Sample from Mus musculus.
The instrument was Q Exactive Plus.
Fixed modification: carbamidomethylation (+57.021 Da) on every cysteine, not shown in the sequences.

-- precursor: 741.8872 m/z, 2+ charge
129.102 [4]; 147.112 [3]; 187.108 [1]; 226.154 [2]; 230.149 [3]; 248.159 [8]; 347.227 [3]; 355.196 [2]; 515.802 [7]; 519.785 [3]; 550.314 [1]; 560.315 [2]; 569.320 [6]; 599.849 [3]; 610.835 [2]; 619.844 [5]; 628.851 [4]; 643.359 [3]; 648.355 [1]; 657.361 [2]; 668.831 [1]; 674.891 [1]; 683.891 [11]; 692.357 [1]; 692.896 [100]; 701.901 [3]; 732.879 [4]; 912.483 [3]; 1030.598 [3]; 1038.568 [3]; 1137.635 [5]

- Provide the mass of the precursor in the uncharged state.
  Subtract 1.00728 from the m/z and multiply the result by 2: 1481.760 Da.

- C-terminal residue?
  It is lysine (K).

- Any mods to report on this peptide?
  Yes, specifically phosphorylation on S4.

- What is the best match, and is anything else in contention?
  VSVS[Phospho]PGRTSGKVTK
Assignment confidence: 99%

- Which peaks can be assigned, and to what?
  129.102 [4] y1-H2O; 147.112 [3] y1; 187.108 [1] b2; 226.154 [2] ?; 230.149 [3] y2-H2O; 248.159 [8] y2; 347.227 [3] y3; 355.196 [2] b4-H3PO4; 515.802 [7] y10^2; 519.785 [3] b11-H3PO4^2; 550.314 [1] y11-H3PO4^2; 560.315 [2] ?; 569.320 [6] b12-H3PO4^2; 599.849 [3] y12-H3PO4^2; 610.835 [2] ?; 619.844 [5] b13-H3PO4^2; 628.851 [4] ?; 643.359 [3] y13-H3PO4^2; 648.355 [1] ?; 657.361 [2] ?; 668.831 [1] b13^2; 674.891 [1] ?; 683.891 [11] ?; 692.357 [1] y13^2; 692.896 [100] parent-H3PO4^2; 701.901 [3] ?; 732.879 [4] parent-H2O^2; 912.483 [3] ?; 1030.598 [3] y10; 1038.568 [3] b11-H3PO4; 1137.635 [5] b12-H3PO4